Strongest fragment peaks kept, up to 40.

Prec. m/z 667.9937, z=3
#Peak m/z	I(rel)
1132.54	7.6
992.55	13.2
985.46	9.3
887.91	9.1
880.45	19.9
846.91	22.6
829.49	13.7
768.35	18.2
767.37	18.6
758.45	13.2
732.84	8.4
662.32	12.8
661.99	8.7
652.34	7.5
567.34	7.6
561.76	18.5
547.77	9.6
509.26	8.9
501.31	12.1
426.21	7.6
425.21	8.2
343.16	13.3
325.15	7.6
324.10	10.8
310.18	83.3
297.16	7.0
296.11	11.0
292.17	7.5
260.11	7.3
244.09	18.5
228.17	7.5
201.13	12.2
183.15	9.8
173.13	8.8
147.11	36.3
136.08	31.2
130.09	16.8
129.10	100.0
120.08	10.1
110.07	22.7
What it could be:
  KVC(cam)YFTAN(deam)HIDNIDYK (98%)
Precursor mass error: +14.5 ppm
Source protein: Small ribosomal subunit protein bS18 (rpsR, A0AAW9K6A3)
Protein positions: 13-28
Organism: Carnobacterium maltaromaticum
Precursor neutral mass: 2000.959 Da
Order not shown by the fragments: K1-V2, C3-A7
Assigned peaks: imm H 110.07; imm F 120.08; y1-H2O 129.10; y1-NH3 130.09; imm Y 136.08; y1 147.11; b2 228.17; VC(cam) internal 260.11; y2-H2O 292.17; C(cam)Y-CO internal 296.11; y2 310.18; C(cam)Y internal 324.10; IDN internal 343.16; y3 425.21; y8 2+ 509.26; b9 2+ 561.76; y5 652.34; parent-H2O 3+ 661.99; parent-NH3 3+ 662.32; b12 2+ 732.84; y6 767.37; b14 2+ 846.91; y7 880.45; y14 2+ 887.91; b8 985.46; y9 1132.54

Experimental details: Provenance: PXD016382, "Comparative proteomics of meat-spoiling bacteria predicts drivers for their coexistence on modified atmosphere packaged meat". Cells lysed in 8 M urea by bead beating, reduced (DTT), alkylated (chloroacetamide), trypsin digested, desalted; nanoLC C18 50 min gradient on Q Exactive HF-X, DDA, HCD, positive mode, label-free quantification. Recorded for this sample: material: bacterial cells; medium: meat simulation medium; time: exponential growth phase. Proteins were proteolysed with trypsin. MS2 spectra: HCD, acquired on Q Exactive HF-X.